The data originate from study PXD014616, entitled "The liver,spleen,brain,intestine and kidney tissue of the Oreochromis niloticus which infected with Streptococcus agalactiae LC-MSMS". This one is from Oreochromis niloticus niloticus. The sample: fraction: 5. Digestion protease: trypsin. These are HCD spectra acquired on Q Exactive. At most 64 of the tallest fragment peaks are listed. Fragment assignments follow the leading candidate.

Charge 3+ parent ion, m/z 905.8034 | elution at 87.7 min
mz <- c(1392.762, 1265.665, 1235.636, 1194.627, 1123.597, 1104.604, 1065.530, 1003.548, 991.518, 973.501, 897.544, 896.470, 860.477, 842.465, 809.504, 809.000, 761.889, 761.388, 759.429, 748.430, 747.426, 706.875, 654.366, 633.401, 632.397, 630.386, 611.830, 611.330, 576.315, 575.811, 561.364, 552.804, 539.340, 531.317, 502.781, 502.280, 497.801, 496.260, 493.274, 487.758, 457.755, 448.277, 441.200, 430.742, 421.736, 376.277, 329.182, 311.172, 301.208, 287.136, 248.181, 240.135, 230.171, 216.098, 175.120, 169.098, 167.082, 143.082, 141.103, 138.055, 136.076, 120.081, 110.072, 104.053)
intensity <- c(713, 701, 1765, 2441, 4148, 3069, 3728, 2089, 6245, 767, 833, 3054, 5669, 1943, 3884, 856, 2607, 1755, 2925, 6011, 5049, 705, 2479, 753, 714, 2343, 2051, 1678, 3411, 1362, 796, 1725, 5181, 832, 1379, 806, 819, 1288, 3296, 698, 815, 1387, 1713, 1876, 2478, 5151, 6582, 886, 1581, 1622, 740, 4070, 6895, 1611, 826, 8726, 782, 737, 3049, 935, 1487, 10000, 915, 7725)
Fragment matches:
| m/z | ion |
|---|---|
| 104.053 | immonium M |
| 136.076 | immonium Y |
| 230.171 | tag ion |
| 287.136 | internal-TNA |
| 376.277 | y1 |
| 531.317 | b3 |
| 539.340 | y2 |
| 630.386 | b4 |
| 654.366 | y3 |
| 759.429 | b5 |
| 842.465 | b6-H2O |
| 860.477 | b6 |
| 896.470 | y5 |
| 973.501 | b7-H2O |
| 991.518 | b7 |
| 1104.604 | b8 |
| 1123.597 | y8 |
| 1194.627 | y9 |
| 1235.636 | b9 |
| 1265.665 | y10 |
Assignment: (tmt)-LMGVETMIMTNAAGGLNQDYK(tmt) 99%
Modifications: a TMT 6/10/11-plex tag on the N-terminus and a TMT 6/10/11-plex tag on K21
Formula: C111[13C]8H197N27[15N]2O36S3
Theoretical neutral mass: 2714.3847 Da
Explained intensity: 40%
Backbone bonds with an ion: 14 of 20
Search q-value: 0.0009
From protein: Purine nucleoside phosphorylase (PNP, I3KD76)
Observed mass: 2714.388 Da